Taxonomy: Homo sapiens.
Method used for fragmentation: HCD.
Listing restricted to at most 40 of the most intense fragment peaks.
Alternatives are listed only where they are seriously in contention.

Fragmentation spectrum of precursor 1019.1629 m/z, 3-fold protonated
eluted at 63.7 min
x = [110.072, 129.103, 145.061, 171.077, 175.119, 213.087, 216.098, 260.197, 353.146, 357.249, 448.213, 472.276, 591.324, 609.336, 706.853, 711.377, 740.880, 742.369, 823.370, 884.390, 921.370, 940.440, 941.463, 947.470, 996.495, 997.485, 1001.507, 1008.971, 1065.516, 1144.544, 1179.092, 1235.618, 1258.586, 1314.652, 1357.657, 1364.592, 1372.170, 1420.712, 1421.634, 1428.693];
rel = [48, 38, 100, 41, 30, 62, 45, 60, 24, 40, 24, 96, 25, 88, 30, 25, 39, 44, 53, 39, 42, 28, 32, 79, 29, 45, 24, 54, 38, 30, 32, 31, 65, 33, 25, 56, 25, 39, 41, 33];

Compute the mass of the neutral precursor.
The calculation (m/z − 1.00728) × 3 returns 3054.467 Da.

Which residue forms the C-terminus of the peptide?
Lysine (K)

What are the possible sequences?
SGAPDGTLNIIHGQHEAVNFIC[Carbamidomethyl]DHPDIK
How sure: 99%
Other candidates: none

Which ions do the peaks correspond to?
260.197 -> y2 +IK | 472.276 -> y4 +PD | 609.336 -> y5 +H | 884.390 -> y7 +C[Carbamidomethyl]D | 997.485 -> y8 +I | 1144.544 -> y9 +F | 1258.586 -> y10 +N | 1357.657 -> y11 +V | 1428.693 -> y12 +A | 940.440 -> y16++ | 1008.971 -> y17++ +H | 1065.516 -> y18++ +I | 1235.618 -> y21++ +LNI | 1314.652 -> y23++ +GT | 1372.170 -> y24++ +D | 145.061 -> b2 +SG | 216.098 -> b3 +A | 129.103 -> y1-H2O | 591.324 -> y5-H2O | 947.470 -> b19-H2O++ | 213.087 -> int PD | 110.072 -> immonium H

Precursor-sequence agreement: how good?
Calculation gives m/z 1019.1612, hence an error of +1.7 ppm.

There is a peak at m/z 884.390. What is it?
The identity of the m/z 884.390 peak is y7: the last 7 residues (CDHPDIK), charge 1+.

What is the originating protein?
Methylmalonate-semialdehyde/malonate-semialdehyde dehydrogenase [acylating], mitochondrial (ALDH6A1, Q02252), residues 228 to 255.